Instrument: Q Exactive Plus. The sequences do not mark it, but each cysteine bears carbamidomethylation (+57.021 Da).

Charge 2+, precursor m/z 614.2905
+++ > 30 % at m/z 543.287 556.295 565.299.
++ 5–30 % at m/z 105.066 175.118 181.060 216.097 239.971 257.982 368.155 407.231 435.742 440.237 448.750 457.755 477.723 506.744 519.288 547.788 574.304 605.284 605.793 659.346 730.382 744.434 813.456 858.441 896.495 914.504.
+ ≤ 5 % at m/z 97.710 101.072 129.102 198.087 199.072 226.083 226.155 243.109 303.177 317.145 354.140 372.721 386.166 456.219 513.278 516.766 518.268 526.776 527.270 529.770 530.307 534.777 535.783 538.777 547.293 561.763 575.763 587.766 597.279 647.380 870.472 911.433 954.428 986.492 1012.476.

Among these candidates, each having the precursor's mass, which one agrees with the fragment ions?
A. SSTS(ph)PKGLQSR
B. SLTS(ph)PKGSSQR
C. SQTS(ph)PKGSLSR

C, sequence SQTS(ph)PKGSLSR. Matched b and y ions by option: 2 for A, 2 for B and 11 for C.

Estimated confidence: 0.99
Annotated peaks:
101.07 → immonium Q
175.12 → y1+
198.09 → b2-H2O+
199.07 → b2-NH3+
216.10 → b2+
317.15 → b3+
372.72 → y7++
386.17 → b4-H3PO4+
407.23 → y8-H3PO4++
456.22 → y8++
457.76 → y9-H3PO4++
506.74 → y9++
519.29 → y5+
561.76 → y10-H2O++
565.30 → p-H3PO4++
605.28 → p-H2O++
647.38 → y6+
744.43 → y7+
813.46 → y8-H3PO4+
911.43 → y8+
914.50 → y9-H3PO4+
1012.48 → y9+